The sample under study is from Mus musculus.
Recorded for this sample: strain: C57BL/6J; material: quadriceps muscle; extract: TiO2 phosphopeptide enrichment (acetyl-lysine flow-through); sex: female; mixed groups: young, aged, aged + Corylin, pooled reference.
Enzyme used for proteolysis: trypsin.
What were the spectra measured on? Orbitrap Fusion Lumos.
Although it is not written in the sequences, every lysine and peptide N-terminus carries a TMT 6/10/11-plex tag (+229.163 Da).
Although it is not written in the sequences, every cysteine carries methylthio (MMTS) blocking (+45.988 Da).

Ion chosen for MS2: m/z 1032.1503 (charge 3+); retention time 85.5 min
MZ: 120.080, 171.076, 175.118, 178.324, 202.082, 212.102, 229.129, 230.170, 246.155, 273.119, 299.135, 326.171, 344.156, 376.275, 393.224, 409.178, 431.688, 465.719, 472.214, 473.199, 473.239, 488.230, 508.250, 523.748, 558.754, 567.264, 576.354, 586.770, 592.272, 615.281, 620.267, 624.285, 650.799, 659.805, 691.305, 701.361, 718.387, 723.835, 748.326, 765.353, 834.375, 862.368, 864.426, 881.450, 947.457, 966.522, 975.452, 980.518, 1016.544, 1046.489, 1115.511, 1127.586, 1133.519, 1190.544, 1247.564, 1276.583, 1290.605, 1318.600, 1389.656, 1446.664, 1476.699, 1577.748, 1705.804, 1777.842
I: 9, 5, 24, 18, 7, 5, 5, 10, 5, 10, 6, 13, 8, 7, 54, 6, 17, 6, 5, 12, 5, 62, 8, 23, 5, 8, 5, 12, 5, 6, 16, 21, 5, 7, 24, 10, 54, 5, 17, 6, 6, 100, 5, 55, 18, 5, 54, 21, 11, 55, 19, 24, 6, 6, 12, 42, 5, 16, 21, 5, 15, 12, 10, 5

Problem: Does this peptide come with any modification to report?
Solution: Yes. Modification(s): phosphorylation on Y1.

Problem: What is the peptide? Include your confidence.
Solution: Y(+79.97)FAGNLASGGAAGATSLCFVYPLDFAR 0.99

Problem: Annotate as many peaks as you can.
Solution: 120.080 = imm F; 175.118 = y1+; 202.082 = SGG internal; 229.129 = y2-NH3+; 230.170 = whole tag; 246.155 = y2+; 273.119 = ASGG internal; 326.171 = PLD internal; 393.224 = y3+; 473.199 = b1+; 473.239 = PLDF internal; 508.250 = y4+; 592.272 = a2+; 620.267 = b2+; 691.305 = b3+; 701.361 = y6-NH3+; 718.387 = y6+; 748.326 = b4+; 834.375 = a5+; 862.368 = b5+; 864.426 = y7-NH3+; 881.450 = y7+; 947.457 = a6+; 975.452 = b6+; 980.518 = y8+; 1046.489 = b7+; 1115.511 = b8-H2O+; 1127.586 = y9+; 1133.519 = b8+; 1190.544 = b9+; 1247.564 = b10+; 1276.583 = y10+; 1290.605 = a11+; 1318.600 = b11+; 1446.664 = b13+; 1476.699 = y12+; 1577.748 = y13+

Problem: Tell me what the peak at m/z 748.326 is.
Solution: The peak at m/z 748.326 is b4+: the first 4 residues (YFAG), charge 1+.

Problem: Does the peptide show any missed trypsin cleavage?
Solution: None were missed.